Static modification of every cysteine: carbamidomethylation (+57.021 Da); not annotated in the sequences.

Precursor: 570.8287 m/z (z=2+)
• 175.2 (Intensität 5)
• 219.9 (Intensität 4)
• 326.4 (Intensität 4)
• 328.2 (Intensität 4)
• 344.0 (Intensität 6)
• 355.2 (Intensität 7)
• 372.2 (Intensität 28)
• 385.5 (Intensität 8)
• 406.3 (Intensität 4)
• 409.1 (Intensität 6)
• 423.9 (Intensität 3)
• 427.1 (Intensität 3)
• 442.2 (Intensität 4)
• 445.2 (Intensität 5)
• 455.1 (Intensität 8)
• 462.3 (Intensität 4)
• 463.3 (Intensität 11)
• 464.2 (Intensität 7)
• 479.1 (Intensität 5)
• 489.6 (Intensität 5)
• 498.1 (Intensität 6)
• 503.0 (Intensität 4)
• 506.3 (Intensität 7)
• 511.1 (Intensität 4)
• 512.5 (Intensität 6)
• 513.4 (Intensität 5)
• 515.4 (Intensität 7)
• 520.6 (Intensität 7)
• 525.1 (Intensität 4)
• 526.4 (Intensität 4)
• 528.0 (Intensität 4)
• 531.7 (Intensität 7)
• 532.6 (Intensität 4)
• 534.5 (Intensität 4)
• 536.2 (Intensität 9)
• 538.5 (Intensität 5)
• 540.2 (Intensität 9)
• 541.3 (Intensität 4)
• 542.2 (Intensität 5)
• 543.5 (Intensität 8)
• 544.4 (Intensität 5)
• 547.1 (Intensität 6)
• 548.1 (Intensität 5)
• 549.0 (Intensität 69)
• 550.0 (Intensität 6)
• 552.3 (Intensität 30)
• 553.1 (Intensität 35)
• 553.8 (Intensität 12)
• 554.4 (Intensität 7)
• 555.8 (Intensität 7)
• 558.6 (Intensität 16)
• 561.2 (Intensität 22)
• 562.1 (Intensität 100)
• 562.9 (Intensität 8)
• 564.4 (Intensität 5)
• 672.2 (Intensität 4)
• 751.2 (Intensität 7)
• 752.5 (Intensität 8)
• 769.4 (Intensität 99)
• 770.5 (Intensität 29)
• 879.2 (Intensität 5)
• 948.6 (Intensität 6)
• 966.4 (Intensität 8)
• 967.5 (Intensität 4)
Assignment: not identified

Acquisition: Sample species: Homo sapiens. Conditions of this sample: strain: BT474; material: isolated integrin-associated adhesion complexes. Spectra were acquired on LTQ FT. Fragment masses are of low resolution, good to about 0.5 m/z.